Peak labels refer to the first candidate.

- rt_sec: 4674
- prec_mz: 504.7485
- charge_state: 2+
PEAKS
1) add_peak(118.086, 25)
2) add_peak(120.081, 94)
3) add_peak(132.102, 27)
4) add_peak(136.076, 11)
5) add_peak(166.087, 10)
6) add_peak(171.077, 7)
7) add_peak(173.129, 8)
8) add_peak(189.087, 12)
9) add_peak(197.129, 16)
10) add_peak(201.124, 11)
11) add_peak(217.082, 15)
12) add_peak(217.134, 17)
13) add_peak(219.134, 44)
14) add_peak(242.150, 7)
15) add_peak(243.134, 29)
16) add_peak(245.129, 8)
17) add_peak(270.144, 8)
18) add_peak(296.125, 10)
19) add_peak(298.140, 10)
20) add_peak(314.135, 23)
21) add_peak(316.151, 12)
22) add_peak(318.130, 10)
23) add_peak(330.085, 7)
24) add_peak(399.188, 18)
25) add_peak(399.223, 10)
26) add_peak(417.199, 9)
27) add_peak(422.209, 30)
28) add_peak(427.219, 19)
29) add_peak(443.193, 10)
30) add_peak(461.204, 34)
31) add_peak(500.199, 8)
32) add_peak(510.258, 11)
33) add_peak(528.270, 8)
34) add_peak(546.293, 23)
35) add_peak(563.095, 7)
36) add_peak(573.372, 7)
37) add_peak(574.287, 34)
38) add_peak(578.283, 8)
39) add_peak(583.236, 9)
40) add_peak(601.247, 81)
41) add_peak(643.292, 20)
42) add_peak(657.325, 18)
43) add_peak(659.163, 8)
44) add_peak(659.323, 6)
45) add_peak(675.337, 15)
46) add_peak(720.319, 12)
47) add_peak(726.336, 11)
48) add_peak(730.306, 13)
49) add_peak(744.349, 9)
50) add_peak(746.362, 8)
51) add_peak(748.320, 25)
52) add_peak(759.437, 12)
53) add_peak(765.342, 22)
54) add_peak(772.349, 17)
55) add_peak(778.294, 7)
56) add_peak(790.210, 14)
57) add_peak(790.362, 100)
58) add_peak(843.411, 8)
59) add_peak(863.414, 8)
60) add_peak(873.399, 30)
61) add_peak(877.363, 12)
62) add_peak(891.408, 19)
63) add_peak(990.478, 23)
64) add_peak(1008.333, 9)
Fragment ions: 118.086: y1, 120.081: F immonium, 189.087: internal SE-CO, 201.124: y2-H2O, 217.082: internal SE, 217.134: a2, 219.134: y2, 243.134: internal EI, 245.129: b2, 296.125: internal PSE-H2O, 314.135: internal PSE, 316.151: y3-H2O, 318.130: internal TDT, 417.199: y4-H2O, 427.219: internal PSEI, 443.193: b4-H2O, 461.204: b4, 528.270: internal PSEIT, 546.293: a5, 574.287: b5, 643.292: internal PSEITD, 657.325: b6-H2O, 659.323: y6-H2O, 675.337: b6, 746.362: y7-H2O, 772.349: b7-H2O, 790.362: b7, 843.411: y8-H2O, 863.414: a8, 873.399: b8-H2O, 891.408: b8
Putative peptide: FPSEITDTV
How sure: probable, 95%
Competing matches: none
Modifications: none
Formula: C45H69N9O17
Theoretical neutral mass: 1007.4811 Da
Precursor mass error: +1.3 ppm
Matched intensity: 59%
Backbone bonds with an ion: 6 of 8
Neutral mass: 1007.482 Da
Probable second peptide in the scan: TPAESDFQL [z=2] - 132.102: y1, 270.144: b3, 399.188: b4, 601.247: b6, 748.320: b7

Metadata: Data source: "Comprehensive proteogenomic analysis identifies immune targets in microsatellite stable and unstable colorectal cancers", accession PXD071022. Sample source (organism): Homo sapiens. Experimental condition: material: primary tumor tissue (large intestine); clinical group: colorectal adenocarcinoma; extract: HLA class I peptides (W6/32 immunoprecipitation). Keep in mind that nobody digested this sample with a protease before measuring it. Instrument for these spectra: Orbitrap Ascend.